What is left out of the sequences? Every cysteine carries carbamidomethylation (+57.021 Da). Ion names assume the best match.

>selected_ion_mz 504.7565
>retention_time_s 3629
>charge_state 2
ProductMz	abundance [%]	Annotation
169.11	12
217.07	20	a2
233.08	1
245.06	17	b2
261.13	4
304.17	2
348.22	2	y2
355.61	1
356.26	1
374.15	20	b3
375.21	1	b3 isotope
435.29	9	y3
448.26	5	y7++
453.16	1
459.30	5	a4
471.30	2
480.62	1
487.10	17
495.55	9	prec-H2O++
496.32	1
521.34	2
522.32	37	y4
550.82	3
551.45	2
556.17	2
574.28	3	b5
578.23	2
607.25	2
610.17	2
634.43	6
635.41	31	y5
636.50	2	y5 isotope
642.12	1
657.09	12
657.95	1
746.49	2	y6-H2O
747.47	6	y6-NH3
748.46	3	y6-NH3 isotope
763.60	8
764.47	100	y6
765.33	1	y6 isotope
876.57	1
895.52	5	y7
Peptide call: LMEISSYR[Label:13C(6)15N(4)], 99%
Elemental formula: C37[13C]6H71N7[15N]4O14S
Calculated monoisotopic mass: 1007.4985 Da
Error: -0.1 ppm
Intensity explained: 76%
Cleavages seen: 6 of 7
Protein match: Small ribosomal subunit protein uS13 (rpsM, A6QJ68)
Species: Staphylococcus aureus
Precursor neutral mass: 1007.498 Da
Stretches of unproven order: Y7-R8

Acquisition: The origin of the sample is Staphylococcus aureus subsp. aureus str. Newman. Proteolysis was carried out with trypsin. Fragmentation = CID. MS2 resolution: low (0.5 m/z tolerance).